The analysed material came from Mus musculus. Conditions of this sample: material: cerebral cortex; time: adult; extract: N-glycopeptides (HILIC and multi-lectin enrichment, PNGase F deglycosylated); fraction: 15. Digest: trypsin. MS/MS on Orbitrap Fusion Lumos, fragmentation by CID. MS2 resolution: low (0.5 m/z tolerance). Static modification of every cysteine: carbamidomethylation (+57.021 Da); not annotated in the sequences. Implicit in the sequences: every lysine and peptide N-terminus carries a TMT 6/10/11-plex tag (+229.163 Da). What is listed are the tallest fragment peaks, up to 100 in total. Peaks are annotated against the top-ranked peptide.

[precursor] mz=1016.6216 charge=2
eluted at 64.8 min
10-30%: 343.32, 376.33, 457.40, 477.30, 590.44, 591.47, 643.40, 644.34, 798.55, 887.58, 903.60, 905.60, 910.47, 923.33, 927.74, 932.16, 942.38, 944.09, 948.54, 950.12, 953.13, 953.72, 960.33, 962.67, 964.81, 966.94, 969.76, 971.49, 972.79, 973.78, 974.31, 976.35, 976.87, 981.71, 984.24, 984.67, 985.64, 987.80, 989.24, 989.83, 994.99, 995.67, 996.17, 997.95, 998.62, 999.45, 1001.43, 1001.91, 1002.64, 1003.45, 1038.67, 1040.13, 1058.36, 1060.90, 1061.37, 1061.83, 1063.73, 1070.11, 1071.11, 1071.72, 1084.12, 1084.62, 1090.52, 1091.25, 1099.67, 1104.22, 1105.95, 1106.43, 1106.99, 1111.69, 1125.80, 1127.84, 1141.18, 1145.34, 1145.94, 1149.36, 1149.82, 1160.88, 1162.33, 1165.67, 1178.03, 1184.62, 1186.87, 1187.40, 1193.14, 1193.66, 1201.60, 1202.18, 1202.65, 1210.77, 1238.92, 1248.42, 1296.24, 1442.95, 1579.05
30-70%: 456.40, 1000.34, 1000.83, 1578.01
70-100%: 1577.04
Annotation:
- 376.33: y1 +K
- 477.30: y2 +T
- 590.44: y3 +L
- 905.60: y6 +LSN[Deamidated]
- 962.67: y7 +G
- 1063.73: y8 +T
- 1210.77: y9 +F
- 1577.04: y13
- 343.32: b1 +L
- 456.40: b2 +I
- 969.76: b7
- 1127.84: b9 +TG
- 1442.95: b12 +LSN[Deamidated]
- 887.58: y6-18
- 457.40: b2 isotope
- 591.47: y3 isotope
- 1578.01: y13 isotope
Candidate: LIPLGVFTGLSN[Deamidated]LTK, 0.98
Backbone bonds with an ion: 9 of 14
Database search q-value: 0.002
From protein: Leucine-rich repeat and immunoglobulin-like domain-containing nogo receptor-interacting protein 1 (Lingo1, Q9D1T0)
Species: Mus musculus
Observed mass: 2031.229 Da
Stretches of unproven order: P3-V6, L10-N12